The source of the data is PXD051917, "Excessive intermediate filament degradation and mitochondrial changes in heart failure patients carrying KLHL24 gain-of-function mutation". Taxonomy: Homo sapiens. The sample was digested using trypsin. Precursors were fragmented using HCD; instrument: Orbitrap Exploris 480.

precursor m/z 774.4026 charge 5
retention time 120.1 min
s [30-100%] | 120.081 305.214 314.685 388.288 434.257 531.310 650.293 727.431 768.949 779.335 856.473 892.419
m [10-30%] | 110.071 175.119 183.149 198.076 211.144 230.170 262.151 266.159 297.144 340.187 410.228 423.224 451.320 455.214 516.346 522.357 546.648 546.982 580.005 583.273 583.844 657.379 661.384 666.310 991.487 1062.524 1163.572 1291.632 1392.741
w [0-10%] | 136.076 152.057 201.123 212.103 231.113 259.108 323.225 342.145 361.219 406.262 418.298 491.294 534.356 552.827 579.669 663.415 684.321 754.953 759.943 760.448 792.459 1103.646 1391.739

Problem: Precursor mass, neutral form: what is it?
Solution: 3866.977 Da; that is (m/z − 1.00728) times 5.

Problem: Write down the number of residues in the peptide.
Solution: The peptide is 29 residues long.

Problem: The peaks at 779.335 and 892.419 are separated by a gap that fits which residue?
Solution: A difference of 113.084 is observed; it matches leucine or isoleucine (L/I), residue mass 113.084.

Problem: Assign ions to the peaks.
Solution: y(1) = 175.119, y(2) = 262.151, y(3) = 361.219, y(5) = 650.293, y(6) = 779.335, y(7) = 892.419, y(8) = 991.487, y(9) = 1062.524, y(10) = 1163.572, y(12) = 1291.632, b(1) = 434.257, b(2) = 531.310, b(4) = 727.431, b(5) = 856.473, b(8)++ = 768.949, b(8)-H2O++ = 759.943, a(1) = 406.262, int(PL-CO) = 183.149, int(TV) = 201.123, int(PL) = 211.144, int(PLE) = 340.187, int(PPVE) = 423.224, int(PLED) = 455.214, int(TK(tmtpro)-H2O) = 516.346, int(TK(tmtpro)) = 534.356, int(PLEDQ) = 583.273, int(PLEDQT) = 684.321, F immonium = 120.081, intact tag = 305.214, b(8)-H2O++ isotope = 760.448

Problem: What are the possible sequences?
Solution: (tmtpro)-EPPVEFTK(tmtpro)PLEDQTVEEGATAVLEC(cam)EVSR, very high, 99%

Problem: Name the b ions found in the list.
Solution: b1, b2, b4, b5 and b8.

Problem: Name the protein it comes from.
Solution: Titin (TTN, Q8WZ42), residues 13209 to 13237.